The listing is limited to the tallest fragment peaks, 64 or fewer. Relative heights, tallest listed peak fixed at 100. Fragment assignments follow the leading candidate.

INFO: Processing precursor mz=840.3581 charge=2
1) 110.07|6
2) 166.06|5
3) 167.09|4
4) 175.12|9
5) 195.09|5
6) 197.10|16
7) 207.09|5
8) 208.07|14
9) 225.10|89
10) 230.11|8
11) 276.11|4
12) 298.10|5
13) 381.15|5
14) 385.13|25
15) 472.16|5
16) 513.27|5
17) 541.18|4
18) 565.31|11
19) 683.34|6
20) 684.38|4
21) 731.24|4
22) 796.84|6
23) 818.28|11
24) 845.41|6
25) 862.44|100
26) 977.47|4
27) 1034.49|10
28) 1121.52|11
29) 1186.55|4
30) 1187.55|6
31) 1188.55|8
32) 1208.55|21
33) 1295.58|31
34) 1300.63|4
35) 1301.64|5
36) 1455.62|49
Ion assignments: y1 175.12, y4 565.31, y7 862.44, y8 977.47, y9 1034.49, y10 1121.52, y11 1208.55, y12 1295.58, y13 1455.62, y14++ 796.84, b2 225.10, b3 385.13, b4 472.16, b8 818.28, y7-NH3 845.41, b2-H2O 207.09, b5-H2O 541.18, a2 197.10, internal HC[Carbamidomethyl] 298.10, imm(H) 110.07
Call: SHC[Carbamidomethyl]SSSGDPAEYNLR, 99%
PTMs: carbamidomethylation on C3 | Elemental formula: C67H102N22O27S | Error: +0.7 ppm | Intensity explained: 82% | Bonds covered: 10 of 14 | Protein: Prelamin-A/C (LMNA, P02545) | Precursor neutral mass: 1678.702 Da

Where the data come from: Organism of origin: Homo sapiens. Recorded for this sample: clinical group: histologically normal; time: adult; material: pancreas; extract: basic reversed-phase peptide fractionation; method: basic reversed-phase fractionation, LTQ Orbitrap Elite; fraction: 19. Which fragmentation method? HCD.